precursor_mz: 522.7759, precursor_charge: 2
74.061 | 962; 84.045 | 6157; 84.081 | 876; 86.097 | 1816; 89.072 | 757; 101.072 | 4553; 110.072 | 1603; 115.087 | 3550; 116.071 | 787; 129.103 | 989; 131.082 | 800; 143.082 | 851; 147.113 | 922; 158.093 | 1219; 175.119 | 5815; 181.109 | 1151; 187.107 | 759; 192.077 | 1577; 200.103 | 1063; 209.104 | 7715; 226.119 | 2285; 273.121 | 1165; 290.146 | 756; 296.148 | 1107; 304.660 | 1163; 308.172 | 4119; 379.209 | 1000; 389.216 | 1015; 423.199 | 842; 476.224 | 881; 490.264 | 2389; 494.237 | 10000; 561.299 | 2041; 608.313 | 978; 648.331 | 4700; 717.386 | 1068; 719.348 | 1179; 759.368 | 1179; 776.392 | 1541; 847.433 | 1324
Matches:
1. AAGQAELASAR 90%
Modifications: none | Elemental formula: C42H73N15O16 | Mass error: +1.2 ppm | Intensity explained: 31% | Backbone bonds with an ion: 4 of 10 | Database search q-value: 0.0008 | Protein match: YhaN AAA domain-containing protein (MSMEG_5002, A0R266) | Location: 407-417 | Taxon: Mycolicibacterium smegmatis
Interpreted peaks: 84.045 E-H2O immonium | 86.097 L/I immonium | 101.072 Q immonium | 115.087 a2 | 143.082 b2 | 158.093 y1-NH3 | 175.119 y1 | 200.103 b3 | 717.386 y7
Probable second peptide in the scan: AHVADPQAQSATVDR [z=3] - 209.104 b2 | 290.146 y2 | 308.172 b3 | 379.209 b4 | 389.216 y3 | 490.264 y4 | 494.237 b5 | 561.299 y5 | 648.331 y6 | 719.348 b7 | 776.392 y7

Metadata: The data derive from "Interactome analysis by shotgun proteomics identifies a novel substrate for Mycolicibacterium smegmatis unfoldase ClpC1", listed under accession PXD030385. In terms of species, the sample is from Mycolicibacterium smegmatis MC2 155. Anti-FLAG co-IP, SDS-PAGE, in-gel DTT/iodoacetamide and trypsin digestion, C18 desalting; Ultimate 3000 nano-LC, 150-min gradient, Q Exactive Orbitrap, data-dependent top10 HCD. Experimental condition: strain: MC2155; treatment: anti-FLAG co-immunoprecipitation. The protease used was trypsin. The measurements were made on Q Exactive.